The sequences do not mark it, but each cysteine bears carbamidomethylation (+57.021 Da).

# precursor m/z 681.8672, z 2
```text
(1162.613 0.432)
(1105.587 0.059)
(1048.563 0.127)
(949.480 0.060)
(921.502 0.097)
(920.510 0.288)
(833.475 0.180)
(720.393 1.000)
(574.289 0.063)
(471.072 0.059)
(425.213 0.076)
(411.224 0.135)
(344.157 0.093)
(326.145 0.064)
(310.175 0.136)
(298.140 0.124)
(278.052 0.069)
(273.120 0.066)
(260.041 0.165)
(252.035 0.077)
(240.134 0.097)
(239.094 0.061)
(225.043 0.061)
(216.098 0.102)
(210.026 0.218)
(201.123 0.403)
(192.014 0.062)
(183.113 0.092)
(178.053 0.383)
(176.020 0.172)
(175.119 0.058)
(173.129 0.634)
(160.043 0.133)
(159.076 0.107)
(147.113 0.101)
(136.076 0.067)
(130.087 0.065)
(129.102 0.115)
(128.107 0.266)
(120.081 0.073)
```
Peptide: VTGGGASLPAELYK
Est. probability: 0.99
Modified residues: none
Calculated monoisotopic mass: 1361.7191 Da
Precursor error: +0.6 ppm
Share of listed intensity explained: 67%
Specificity: one end was not made by the enzyme
Order not shown by the fragments: V1-T2, G5-A6, P9-L12
What each peak is:
129.102,y1-H2O
130.087,y1-NH3
136.076,imm(Y)
147.113,y1
159.076,int(TG)
173.129,a2
183.113,b2-H2O
201.123,b2
216.098,int(TGG)
240.134,b3-H2O
273.120,int(TGGG)
298.140,int(PAE)
310.175,y2
411.224,int(LPAE)
425.213,b6-H2O
574.289,int(PAELY)
720.393,y6
833.475,y7
920.510,y8
1048.563,y10
1105.587,y11
1162.613,y12

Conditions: Proteins were cut into peptides with trypsin. The spectra were recorded on Orbitrap Fusion. Note that fragments of known charge are reported as if singly charged.